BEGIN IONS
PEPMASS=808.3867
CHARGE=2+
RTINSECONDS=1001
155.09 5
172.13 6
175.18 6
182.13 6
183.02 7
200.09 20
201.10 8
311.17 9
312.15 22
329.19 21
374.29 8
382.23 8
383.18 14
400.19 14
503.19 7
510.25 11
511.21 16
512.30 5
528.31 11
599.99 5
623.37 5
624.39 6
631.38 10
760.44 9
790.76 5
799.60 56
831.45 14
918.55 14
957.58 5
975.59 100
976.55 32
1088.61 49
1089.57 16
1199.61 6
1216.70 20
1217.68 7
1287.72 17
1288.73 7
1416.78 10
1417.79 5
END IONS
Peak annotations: 175.18 = y1, 374.29 = y3, 503.19 = y4, 631.38 = y5, 760.44 = y6, 831.45 = y7, 918.55 = y8, 975.59 = y9, 1088.61 = y10, 1216.70 = y11, 1287.72 = y12, 1416.78 = y13, 200.09 = b2, 329.19 = b3, 400.19 = b4, 528.31 = b5, 1199.61 = y11-NH3, 599.99 = y11-H2O++, 182.13 = b2-H2O, 183.02 = b2-NH3, 311.17 = b3-H2O, 312.15 = b3-NH3, 382.23 = b4-H2O, 383.18 = b4-NH3, 510.25 = b5-H2O, 511.21 = b5-NH3, 623.37 = b6-H2O, 624.39 = b6-NH3, 172.13 = a2, 799.60 = prec-H2O++, 512.30 = b5-NH3 M+1, 976.55 = y9 M+1, 1089.57 = y10 M+1, 1217.68 = y11 M+1, 1288.73 = y12 M+1, 1417.79 = y13 M+1
Hits:
* QAEAQIGSAEQEAQR, probability 0.99
PTMs: none; Formula: C64H106N22O27; Calculated mass: 1614.7598 Da; Bond coverage: 12 of 14; Source protein: Ribonuclease Y (rny, B8I762); Protein positions: 37-51; Species: Ruminiclostridium cellulolyticum; Precursor neutral mass: 1614.759 Da; Residues the ladder does not order: Q1-A2, A13-Q14

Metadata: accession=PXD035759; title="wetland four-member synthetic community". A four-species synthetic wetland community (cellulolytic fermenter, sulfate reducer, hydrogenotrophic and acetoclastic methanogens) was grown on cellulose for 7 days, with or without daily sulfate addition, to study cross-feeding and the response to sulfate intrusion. Conditions of this sample: organism: Ruminiclostridium cellulolyticum + Desulfovibrio vulgaris + Methanospirillum hungatei + Methanosaeta concilii; strain: H10 + Hildenborough + JF-1 + GP6; material: cells (quad-culture cell pellet); medium: modified VM medium with 10 g/L cellulose. Digestion: trypsin. Spectra were recorded on LTQ Orbitrap Elite using HCD fragmentation. The fragment scans are low resolution (about ±0.5 m/z).